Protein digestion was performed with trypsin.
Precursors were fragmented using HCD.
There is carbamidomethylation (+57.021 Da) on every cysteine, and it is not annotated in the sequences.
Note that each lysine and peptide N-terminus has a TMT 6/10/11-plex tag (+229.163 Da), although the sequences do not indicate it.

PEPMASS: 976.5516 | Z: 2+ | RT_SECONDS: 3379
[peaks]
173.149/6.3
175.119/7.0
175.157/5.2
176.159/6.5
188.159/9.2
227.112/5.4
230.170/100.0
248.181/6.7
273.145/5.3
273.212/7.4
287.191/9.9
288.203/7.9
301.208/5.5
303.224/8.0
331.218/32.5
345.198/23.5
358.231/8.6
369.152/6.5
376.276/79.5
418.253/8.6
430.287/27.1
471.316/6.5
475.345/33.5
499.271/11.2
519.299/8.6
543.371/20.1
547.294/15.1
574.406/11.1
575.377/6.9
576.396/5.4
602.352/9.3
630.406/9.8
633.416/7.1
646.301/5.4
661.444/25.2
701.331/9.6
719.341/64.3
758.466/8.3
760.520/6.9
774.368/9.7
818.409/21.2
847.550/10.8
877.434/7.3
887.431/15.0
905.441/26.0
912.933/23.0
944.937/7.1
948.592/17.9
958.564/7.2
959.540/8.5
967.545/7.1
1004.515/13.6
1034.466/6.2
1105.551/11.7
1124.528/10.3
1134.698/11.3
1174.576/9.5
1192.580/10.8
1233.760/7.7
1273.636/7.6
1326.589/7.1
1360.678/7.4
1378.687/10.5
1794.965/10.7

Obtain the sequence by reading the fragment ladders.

Taking the precursor at m/z 976.5516 with its charge of 2+, we get a neutral mass of 1951.089 Da.

y series, read from the C-terminus, starting from water plus a proton (19.018):
y1 376.276: +357.258 = K(+229.16)
y2 475.345: +99.069 = V
y3 574.406: +99.061 = V
y4 661.444: +87.038 = S
y5 760.520: +99.076 = V
y6 847.550: +87.030 = S
y7 948.592: +101.042 = T
y9 1134.698: +186.106 = tentatively S + V, order unknown
y10 1233.760: +99.062 = V
Last y ion to MH+: 718.34 = a gap of unknown composition

b series (read from the N-terminus; start 1.007, a proton):
b1 331.218: +330.211 = T with the terminal +229.16
b2 418.253: +87.035 = S
b3 547.294: +129.041 = E
b5 719.341: +172.047 = tentatively D + G, order unknown
b6 818.409: +99.068 = V
b7 905.441: +87.032 = S
b8 1004.515: +99.074 = V
b9 1105.551: +101.036 = T
b10 1192.580: +87.029 = S
b12 1378.687: +186.107 = tentatively S + V, order unknown
(MH+ - H2O) less the final b ion: 555.40 = a gap of unknown composition

Reading, N- to C-terminus: TSE[172.047]VSVTSVSVVK (unresolved stretches are given as masses).

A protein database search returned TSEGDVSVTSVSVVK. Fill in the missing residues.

Gap 172.047 -> GD (172.048)
Whole peptide: calculated 1951.088 Da, measured 1951.089.

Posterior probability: 0.99
Identified fragments: 230.170 (cleaved tag); 303.224 (a1+); 331.218 (b1+); 376.276 (y1+); 418.253 (b2+); 475.345 (y2+); 519.299 (a3+); 547.294 (b3+); 574.406 (y3+); 661.444 (y4+); 701.331 (b5-H2O+); 719.341 (b5+); 760.520 (y5+); 818.409 (b6+); 847.550 (y6+); 887.431 (b7-H2O+); 905.441 (b7+); 948.592 (y7+); 967.545 (prec-H2O++); 1004.515 (b8+); 1105.551 (b9+); 1134.698 (y9+); 1174.576 (b10-H2O+); 1192.580 (b10+); 1233.760 (y10+); 1273.636 (b11-H2O+); 1360.678 (b12-H2O+); 1378.687 (b12+)